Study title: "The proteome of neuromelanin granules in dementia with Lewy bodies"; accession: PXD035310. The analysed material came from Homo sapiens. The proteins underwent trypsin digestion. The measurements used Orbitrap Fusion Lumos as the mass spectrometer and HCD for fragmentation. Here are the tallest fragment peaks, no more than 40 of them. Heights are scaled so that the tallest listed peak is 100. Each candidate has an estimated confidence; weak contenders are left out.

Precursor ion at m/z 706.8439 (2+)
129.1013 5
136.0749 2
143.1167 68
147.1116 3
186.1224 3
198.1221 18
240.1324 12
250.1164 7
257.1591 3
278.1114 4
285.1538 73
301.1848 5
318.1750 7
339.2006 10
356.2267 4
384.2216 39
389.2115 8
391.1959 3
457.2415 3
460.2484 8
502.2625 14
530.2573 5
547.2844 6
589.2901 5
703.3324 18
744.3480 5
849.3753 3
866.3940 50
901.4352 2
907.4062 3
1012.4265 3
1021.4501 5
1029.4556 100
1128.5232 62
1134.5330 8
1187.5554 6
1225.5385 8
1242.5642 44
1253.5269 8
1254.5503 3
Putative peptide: [+57.0215]-INVYYNEAAGNK
Confidence in the match: more likely than not
Precursor neutral mass: 1411.673 Da
Interpreted peaks: [(129.1013, "y1-18"), (136.0749, "imm(Y)"), (143.1167, "a1"), (147.1116, "y1"), (250.1164, "internal-YN-28"), (257.1591, "a2"), (278.1114, "internal-YN"), (285.1538, "b2"), (318.1750, "y3"), (356.2267, "a3"), (384.2216, "b3"), (389.2115, "y4"), (460.2484, "y5"), (530.2573, "b4-17"), (547.2844, "b4"), (589.2901, "y6"), (703.3324, "y7"), (849.3753, "y8-17"), (866.3940, "y8"), (1012.4265, "y9-17"), (1029.4556, "y9"), (1128.5232, "y10"), (1225.5385, "y11-17"), (1242.5642, "y11")]